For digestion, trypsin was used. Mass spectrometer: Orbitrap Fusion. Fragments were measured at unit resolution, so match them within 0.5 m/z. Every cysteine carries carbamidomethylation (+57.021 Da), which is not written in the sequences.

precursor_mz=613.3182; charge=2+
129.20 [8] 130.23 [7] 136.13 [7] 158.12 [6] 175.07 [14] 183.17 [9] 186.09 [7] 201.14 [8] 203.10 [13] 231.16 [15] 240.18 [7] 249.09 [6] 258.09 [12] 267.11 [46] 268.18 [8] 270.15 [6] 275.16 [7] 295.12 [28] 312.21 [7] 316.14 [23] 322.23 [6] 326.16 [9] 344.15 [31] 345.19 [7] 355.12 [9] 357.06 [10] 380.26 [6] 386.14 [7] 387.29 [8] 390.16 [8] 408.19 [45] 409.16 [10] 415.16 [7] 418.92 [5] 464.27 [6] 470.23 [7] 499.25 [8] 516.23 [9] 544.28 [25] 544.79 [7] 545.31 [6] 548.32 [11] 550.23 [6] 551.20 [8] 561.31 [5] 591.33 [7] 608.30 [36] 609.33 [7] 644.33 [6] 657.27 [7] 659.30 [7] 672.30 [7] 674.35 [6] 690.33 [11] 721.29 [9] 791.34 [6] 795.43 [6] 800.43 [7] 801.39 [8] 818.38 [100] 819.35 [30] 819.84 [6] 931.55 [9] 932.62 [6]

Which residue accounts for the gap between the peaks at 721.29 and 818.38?
Measured gap 97.09 versus residue mass 97.05: a match to proline (P).

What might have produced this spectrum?
M(+15.99)FIPIGFEQK
Estimated confidence: 0.99

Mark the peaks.
mz,ion
818.38,y7
267.11,a2
408.19,b3
608.30,y5
819.35,y7 M+1
295.12,b2
258.09,y2-17
409.16,b3 M+1
931.55,y8
721.29,y6
551.20,y4
801.39,y7-17
129.20,y1-18
390.16,b3-18
800.43,y7-18
386.14,y3-18
275.16,y2
657.27,b6-18
591.33,y5-17
609.33,y5 M+1
380.26,a3
932.62,y8 M+1

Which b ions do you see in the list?
b2 and b3.

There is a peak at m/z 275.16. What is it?
The signal at m/z 275.16 is annotated y2: the last 2 residues (QK), charge 1+.